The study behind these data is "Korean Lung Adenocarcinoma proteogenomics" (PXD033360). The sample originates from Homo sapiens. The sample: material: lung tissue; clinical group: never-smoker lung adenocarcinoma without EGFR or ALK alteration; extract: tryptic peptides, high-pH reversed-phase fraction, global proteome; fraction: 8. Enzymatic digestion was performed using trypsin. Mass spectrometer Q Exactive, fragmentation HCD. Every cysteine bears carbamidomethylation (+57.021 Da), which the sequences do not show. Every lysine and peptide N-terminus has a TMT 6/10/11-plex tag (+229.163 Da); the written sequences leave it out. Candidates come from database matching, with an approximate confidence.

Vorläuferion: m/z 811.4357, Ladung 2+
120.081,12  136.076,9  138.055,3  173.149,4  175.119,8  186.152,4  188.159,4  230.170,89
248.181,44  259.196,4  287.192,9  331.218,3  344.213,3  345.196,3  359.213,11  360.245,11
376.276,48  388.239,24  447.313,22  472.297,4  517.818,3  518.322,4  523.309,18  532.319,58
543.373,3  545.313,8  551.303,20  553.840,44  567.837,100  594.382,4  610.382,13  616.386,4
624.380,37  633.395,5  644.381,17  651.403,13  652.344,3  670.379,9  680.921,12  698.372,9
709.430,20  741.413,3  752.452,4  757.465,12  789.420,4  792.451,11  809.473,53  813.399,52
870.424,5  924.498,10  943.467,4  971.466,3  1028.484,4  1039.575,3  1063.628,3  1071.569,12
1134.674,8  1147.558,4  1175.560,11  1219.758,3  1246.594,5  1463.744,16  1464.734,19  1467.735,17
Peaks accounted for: 120.081 is immonium F, 136.076 is immonium Y, 230.170 is intact tag, 259.196 is a1, 287.192 is b1, 360.245 is a2, 376.276 is y1, 388.239 is b2, 447.313 is y2, 523.309 is a3, 551.303 is b3, 594.382 is y3, 633.395 is y4-H2O, 651.403 is y4, 670.379 is a4, 698.372 is b4, 752.452 is y5, 792.451 is y6-NH3, 809.473 is y6, 813.399 is b5, 870.424 is b6, 924.498 is y7, 943.467 is a7, 971.466 is b7, 1028.484 is b8, 1071.569 is y8, 1147.558 is a9, 1175.560 is b9, 1246.594 is b10
Putative IDs:
#1 GTYFDGTGFAK, confident
Modified residues: only the fixed ones | Elemental formula: C70[13C]8H114N14[15N]2O21 | Monoisotopic mass: 1620.8554 Da | Precursor mass error: +0.9 ppm | Explained intensity: 49% | Backbone bonds with an ion: 10 of 10 | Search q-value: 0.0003 | From protein: Laminin subunit alpha-2 (LAMA2, P24043) | Position in protein: 2941-2951 | Organism: Homo sapiens | Measured neutral mass: 1620.857 Da